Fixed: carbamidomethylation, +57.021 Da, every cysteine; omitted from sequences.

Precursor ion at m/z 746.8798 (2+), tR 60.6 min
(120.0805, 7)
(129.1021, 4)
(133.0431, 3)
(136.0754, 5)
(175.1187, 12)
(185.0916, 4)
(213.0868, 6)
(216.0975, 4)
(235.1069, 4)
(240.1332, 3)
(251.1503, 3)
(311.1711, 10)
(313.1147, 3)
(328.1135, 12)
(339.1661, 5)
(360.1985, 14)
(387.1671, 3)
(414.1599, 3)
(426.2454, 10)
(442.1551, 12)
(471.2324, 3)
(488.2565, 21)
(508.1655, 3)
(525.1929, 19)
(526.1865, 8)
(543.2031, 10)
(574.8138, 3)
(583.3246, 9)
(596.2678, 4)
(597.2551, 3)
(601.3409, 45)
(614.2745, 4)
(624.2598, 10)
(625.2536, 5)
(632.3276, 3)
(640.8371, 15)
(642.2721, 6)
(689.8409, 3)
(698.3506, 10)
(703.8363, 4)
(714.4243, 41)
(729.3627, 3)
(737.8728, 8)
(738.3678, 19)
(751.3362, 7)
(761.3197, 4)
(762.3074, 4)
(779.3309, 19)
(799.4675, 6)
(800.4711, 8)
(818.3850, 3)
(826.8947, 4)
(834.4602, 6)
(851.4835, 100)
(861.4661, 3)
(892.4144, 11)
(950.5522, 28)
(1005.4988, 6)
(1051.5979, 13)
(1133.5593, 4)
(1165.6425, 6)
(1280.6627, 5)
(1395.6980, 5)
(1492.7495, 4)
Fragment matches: 851.48 [y7] | 601.34 [y5] | 714.42 [y6] | 950.55 [y8] | 488.26 [y4] | 525.19 [b5-H2O] | 779.33 [b7] | 738.37 [prec-NH3++] | 640.84 [y11++] | 360.20 [y3] | 1051.60 [y9] | 175.12 [y1] | 328.11 [b3] | 442.16 [b4] | 892.41 [b8] | 698.35 [y12++] | 543.20 [b5] | 624.26 [b6-H2O] | 426.25 [y7++] | 583.32 [y10++] | 737.87 [prec-H2O++] | 751.34 [a7] | 213.09 [b2] | 1165.64 [y10] | 642.27 [b6] | 834.46 [y7-NH3] | 1005.50 [b9] | 1280.66 [y11] | 1395.70 [y12] | 614.27 [a6] | 185.09 [a2] | 762.31 [b7-NH3] | 1492.75 [prec] | 216.10 [int(NT)] | 1133.56 [b10] | 761.32 [b7-H2O] | 251.15 [int(HI)] | 632.33 [y11-NH3++] | 471.23 [y4-NH3] | 414.16 [a4] | 574.81 [y10-NH3++] | 689.84 [y12-NH3++]
Top hit: PDDNTVHIIQGQR - very high
Calculated monoisotopic mass: 1491.7430 Da
Precursor error: +1.4 ppm
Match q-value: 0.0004
Residues whose order the peaks leave open: G11-Q12

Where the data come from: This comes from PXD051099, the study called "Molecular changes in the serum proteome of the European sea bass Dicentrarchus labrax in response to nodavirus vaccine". This one is from Dicentrarchus labrax. Recorded for this sample: material: blood serum. Protease for the digest: trypsin. Spectra were acquired on Orbitrap Exploris 480.